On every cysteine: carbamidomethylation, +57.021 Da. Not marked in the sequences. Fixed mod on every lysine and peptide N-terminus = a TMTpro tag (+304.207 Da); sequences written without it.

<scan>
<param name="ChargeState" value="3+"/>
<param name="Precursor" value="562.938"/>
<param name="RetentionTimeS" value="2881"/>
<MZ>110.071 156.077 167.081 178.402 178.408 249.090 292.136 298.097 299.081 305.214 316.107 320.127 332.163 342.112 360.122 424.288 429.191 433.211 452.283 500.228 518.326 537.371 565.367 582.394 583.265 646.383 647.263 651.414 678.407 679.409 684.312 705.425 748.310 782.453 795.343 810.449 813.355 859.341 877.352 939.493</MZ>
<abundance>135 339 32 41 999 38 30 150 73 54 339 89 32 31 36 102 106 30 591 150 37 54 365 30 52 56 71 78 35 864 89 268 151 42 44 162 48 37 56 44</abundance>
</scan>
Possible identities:
- FLNMETM(+15.99)ALCH (prob. 99%)
Modified residues: oxidation on M7
Elemental formula: C66[13C]7H116N16[15N]2O21S3
Intensity explained: 71%
Cleavages seen: 10 of 10
From protein: Calcineurin B homologous protein 3 (TESC, Q96BS2)
Taxon: Homo sapiens
Neutral mass: 1685.792 Da
Order not shown by the fragments: none
Peak identities: {"110.071": "imm. H", "156.077": "y1", "249.090": "internal TM(+15.99)", "298.097": "y2-H2O", "305.214": "cleaved tag", "316.107": "y2", "320.127": "internal TM(+15.99)A", "332.163": "internal M(+15.99)AL", "424.288": "a1", "429.191": "y3", "433.211": "internal TM(+15.99)AL", "452.283": "b1", "500.228": "y4", "537.371": "a2", "565.367": "b2", "583.265": "y5-CH4SO", "647.263": "y5", "651.414": "a3", "679.409": "b3", "684.312": "y6-CH4SO", "748.310": "y6", "782.453": "a4", "810.449": "b4", "813.355": "y7-CH4SO", "859.341": "y7-H2O", "877.352": "y7", "939.493": "b5"}

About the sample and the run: Organism of origin: Homo sapiens. Enzyme: trypsin. Spectra were recorded on Orbitrap Fusion Lumos using HCD fragmentation.